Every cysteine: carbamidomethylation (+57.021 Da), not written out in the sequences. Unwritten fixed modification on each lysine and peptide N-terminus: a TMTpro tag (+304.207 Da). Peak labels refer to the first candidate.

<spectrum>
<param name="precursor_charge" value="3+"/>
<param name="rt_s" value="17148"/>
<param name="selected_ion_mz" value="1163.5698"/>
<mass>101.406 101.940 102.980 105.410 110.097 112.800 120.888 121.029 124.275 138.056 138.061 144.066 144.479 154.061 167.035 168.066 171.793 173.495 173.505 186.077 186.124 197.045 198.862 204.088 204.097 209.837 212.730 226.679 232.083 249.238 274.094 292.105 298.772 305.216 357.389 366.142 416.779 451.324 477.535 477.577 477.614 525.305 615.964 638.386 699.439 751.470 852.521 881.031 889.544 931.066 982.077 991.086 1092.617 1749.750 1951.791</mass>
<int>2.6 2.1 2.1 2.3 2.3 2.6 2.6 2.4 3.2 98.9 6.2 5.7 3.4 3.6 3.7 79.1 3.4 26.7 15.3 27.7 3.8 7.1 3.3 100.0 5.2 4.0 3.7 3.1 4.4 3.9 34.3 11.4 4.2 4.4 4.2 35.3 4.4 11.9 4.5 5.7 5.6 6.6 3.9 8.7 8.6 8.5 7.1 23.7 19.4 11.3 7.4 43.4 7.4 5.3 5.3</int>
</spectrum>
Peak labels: y1 at 451.324, y3 at 699.439, b2 at 525.305, b3 at 638.386, b4 at 751.470, b5 at 852.521, oxonium HexNAc fragment at 138.056, oxonium HexNAc fragment at 144.066, oxonium HexNAc-2H2O at 168.066, oxonium HexNAc-H2O at 186.077, oxonium HexNAc at 204.088, oxonium NeuAc-H2O at 274.094, oxonium NeuAc at 292.105, oxonium HexHexNAc at 366.142, Y0^2 at 889.544, Y1^2 at 991.086, Y2^2 at 1092.617, cleaved tag at 305.216
Possible sequences:
1. GYLLTLNFTK, glycosylated (about 1711 Da of glycan, composition uncertain), probability 90%

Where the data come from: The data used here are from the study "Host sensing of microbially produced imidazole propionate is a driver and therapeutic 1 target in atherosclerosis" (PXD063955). Species sampled: Mus musculus. The digestion used trypsin. Instrument: Orbitrap Fusion, HCD.